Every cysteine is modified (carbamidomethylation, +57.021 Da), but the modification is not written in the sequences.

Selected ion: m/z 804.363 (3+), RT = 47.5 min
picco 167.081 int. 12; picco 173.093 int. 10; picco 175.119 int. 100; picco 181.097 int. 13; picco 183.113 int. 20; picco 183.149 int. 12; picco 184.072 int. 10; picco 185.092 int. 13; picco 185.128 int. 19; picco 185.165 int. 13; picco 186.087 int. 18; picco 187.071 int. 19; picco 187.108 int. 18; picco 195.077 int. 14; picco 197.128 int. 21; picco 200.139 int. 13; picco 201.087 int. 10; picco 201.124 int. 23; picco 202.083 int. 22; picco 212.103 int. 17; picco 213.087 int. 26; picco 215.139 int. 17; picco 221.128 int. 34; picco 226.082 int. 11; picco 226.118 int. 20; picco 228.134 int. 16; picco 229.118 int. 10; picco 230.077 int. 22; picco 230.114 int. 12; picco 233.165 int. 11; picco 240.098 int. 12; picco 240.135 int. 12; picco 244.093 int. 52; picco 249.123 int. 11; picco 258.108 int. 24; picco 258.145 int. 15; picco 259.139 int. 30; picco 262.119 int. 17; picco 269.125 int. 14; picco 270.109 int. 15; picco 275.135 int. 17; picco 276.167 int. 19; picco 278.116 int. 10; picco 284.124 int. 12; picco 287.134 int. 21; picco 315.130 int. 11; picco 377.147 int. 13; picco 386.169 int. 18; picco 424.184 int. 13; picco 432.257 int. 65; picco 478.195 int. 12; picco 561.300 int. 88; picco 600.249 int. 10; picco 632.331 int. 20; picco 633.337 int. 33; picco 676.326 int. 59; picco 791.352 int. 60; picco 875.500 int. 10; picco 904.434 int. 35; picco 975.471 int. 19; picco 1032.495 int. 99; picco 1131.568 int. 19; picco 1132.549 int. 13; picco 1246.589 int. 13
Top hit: AADQMTGQTFNDVGALDDEGVTR (99%)
Modified residues: none; Theoretical neutral mass: 2410.0707 Da; Intensity explained: 72%; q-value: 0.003
Peak labels:
- y1, 175.119
- y2, 276.167
- y4, 432.257
- y5, 561.300
- y6, 676.326
- y7, 791.352
- y8, 904.434
- y9, 975.471
- y10, 1032.495
- y11, 1131.568
- y12, 1246.589
- b3, 258.108
- b4, 386.169
- y2-NH3, 259.139
- b3-H2O, 240.098
- b6-H2O, 600.249
- a3, 230.114
- int(VT-H2O), 183.113
- int(AL), 185.128
- int(GQ), 186.087
- int(AD), 187.071
- int(VT), 201.124
- int(ND-CO), 202.083
- int(TF-CO), 221.128
- int(VGA), 228.134
- int(LD), 229.118
- int(ND), 230.077
- int(GVT-H2O), 240.135
- int(DQ), 244.093
- int(TF), 249.123
- int(GVT), 258.145
- int(FN), 262.119
- int(TGQ-H2O), 269.125
- int(TGQ), 287.134
- int(ADQ), 315.130
- int(FND), 377.147
- int(TFND), 478.195

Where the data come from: enzyme=trypsin. The technique used to fragment the peptides was HCD.